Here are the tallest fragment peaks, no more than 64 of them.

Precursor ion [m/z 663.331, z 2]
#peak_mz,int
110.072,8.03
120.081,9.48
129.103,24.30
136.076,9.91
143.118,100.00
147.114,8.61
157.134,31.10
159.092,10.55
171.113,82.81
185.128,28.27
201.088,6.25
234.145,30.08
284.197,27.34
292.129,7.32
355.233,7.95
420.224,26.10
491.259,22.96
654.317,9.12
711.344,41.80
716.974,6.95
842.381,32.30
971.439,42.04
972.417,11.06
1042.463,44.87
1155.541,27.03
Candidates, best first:
- AVLAEMGYAWSK - near certain, 99%
Chemical formula: C61H92N14O17S | Share of listed intensity explained: 95% | Protein: Arginine--tRNA ligase (argS, Q8DRW2) | Protein positions: 344-355 | Measured neutral mass: 1324.647 Da | Order not shown by the fragments: A1-V2
Ions assigned:
- y1-H2O, 129.103
- imm. Y, 136.076
- a2, 143.118
- y1, 147.114
- internal-LA-CO, 157.134
- imm. W, 159.092
- b2, 171.113
- internal-LA, 185.128
- internal-AE, 201.088
- y2, 234.145
- b3, 284.197
- internal-GYA, 292.129
- b4, 355.233
- y3, 420.224
- y4, 491.259
- y5, 654.317
- y6, 711.344
- y7, 842.381
- y8, 971.439
- y9, 1042.463
- y10, 1155.541

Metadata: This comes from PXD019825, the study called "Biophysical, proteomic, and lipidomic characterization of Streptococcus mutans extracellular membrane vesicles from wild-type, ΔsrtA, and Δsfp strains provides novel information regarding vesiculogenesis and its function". Sample species: Streptococcus mutans serotype C. Recorded for this sample: material: cytoplasmic membrane; medium: Terleckyj defined medium; genotype: sfp deletion. The proteins underwent trypsin digestion. Recorded on Q Exactive HF.